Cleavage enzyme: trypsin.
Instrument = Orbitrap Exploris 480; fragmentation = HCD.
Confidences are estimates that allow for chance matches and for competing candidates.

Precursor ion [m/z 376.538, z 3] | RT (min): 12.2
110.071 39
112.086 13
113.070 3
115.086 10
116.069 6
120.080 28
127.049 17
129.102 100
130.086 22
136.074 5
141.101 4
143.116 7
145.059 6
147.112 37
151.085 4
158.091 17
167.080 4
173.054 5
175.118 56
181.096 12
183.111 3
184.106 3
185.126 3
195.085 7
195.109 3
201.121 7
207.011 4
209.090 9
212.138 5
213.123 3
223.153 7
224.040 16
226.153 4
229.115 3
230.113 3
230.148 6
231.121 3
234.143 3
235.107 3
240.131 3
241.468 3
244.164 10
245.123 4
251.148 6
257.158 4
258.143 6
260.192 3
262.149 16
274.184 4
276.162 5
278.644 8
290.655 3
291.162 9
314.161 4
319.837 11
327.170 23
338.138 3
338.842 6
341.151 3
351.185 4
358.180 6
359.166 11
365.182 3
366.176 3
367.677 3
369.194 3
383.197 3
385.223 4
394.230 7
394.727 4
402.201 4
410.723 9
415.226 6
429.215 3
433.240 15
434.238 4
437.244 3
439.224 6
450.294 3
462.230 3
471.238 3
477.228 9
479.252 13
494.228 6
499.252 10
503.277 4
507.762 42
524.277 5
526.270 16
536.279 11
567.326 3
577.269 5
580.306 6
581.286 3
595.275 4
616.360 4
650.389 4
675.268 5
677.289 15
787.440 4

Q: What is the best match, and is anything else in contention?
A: LGHRQPYTR 99%

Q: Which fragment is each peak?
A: 175.118: y1; 276.162: y2; 439.224: y3; 536.279: y4; 410.723: y6^2; 479.252: y7^2; 319.837: y7^3; 507.762: y8^2; 338.842: y8^3; 158.091: y1-17; 499.252: y8-17^2; 143.116: a2; 351.185: int(GHR); 110.071: imm(H); 112.086: imm(R-17); 136.074: imm(Y)